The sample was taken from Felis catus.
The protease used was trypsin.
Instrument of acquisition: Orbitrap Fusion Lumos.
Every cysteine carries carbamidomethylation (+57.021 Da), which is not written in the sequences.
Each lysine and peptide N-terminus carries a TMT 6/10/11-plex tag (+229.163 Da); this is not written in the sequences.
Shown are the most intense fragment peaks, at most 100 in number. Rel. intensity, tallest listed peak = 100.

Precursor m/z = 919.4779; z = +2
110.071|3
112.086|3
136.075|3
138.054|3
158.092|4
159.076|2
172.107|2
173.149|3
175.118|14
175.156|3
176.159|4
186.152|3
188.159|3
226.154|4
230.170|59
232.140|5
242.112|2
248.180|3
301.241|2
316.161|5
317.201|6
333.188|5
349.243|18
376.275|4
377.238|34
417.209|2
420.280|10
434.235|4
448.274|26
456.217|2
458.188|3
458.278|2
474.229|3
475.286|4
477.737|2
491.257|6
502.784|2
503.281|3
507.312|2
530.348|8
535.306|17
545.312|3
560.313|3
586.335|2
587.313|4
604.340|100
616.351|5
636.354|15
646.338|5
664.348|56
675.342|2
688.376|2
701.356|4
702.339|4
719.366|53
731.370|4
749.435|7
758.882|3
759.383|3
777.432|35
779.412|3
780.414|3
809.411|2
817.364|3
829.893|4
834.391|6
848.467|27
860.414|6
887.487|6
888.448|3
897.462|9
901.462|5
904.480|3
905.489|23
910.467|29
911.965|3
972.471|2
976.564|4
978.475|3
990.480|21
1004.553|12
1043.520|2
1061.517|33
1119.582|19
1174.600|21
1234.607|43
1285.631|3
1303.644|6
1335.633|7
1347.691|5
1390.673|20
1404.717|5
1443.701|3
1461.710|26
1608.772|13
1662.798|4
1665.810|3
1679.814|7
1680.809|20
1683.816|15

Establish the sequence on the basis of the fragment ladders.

The neutral mass calculated from the precursor m/z 919.4779 and charge 2+ is 1836.941 Da.

The y ions, taken from the C-terminus, build up from water plus a proton (19.018):
y1 175.118: +156.100 = R
y2 232.140: +57.022 = G
y3 333.188: +101.048 = T
y4 434.235: +101.047 = T
y5 491.257: +57.022 = G
y6 604.340: +113.083 = L/I
y7 719.366: +115.026 = D
y8 834.391: +115.025 = D
y 990.480: +156.089 = a gap, perhaps R, or G + V
y 1061.517: +71.037 = A
y 1174.600: +113.083 = L/I
y 1303.644: +129.044 = E
y 1390.673: +87.029 = S
y 1461.710: +71.037 = A
From: last y ion; to: whole peptide (MH+); difference: 376.24 = F with the terminal +229.16

The b ladder begins at 1.007 (a proton) and is read from the N-terminus:
b1 377.238: +376.231 = F with the terminal +229.16
b2 448.274: +71.036 = A
b3 535.306: +87.032 = S
b4 664.348: +129.042 = E
b5 777.432: +113.084 = L/I
b6 848.467: +71.035 = A
b7 905.489: +57.022 = G
b8 1004.553: +99.064 = V
b9 1119.582: +115.029 = D
b10 1234.607: +115.025 = D
b11 1347.691: +113.084 = L/I
b12 1404.717: +57.026 = G

Peptide matched to the spectrum: FASEIAGVDDLGTTGR, computed mass 1836.942 Da. Note that the steps do not separate L from I.

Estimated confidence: high, 99%
Ions assigned:
175.118  y1 +R
232.140  y2 +G
333.188  y3 +T
434.235  y4 +T
491.257  y5 +G
604.340  y6 +L
719.366  y7 +D
834.391  y8 +D
990.480  y10 +GV
1061.517  y11 +A
1174.600  y12 +I
1303.644  y13 +E
1390.673  y14 +S
1461.710  y15 +A
377.238  b1 +F
448.274  b2 +A
535.306  b3 +S
664.348  b4 +E
777.432  b5 +I
848.467  b6 +A
905.489  b7 +G
1004.553  b8 +V
1119.582  b9 +D
1234.607  b10 +D
1347.691  b11 +L
1404.717  b12 +G
158.092  y1-NH3
316.161  y3-NH3
417.209  y4-NH3
474.229  y5-NH3
587.313  y6-NH3
701.356  y7-H2O
702.339  y7-NH3
817.364  y8-NH3
972.471  y10-H2O
1285.631  y13-H2O
1443.701  y15-H2O
646.338  b4-H2O
887.487  b7-H2O
349.243  a1
420.280  a2
507.312  a3
636.354  a4
749.435  a5
976.564  a8
910.467  parent-H2O++
159.076  AS internal
112.086  imm R-NH3
230.170  cleaved tag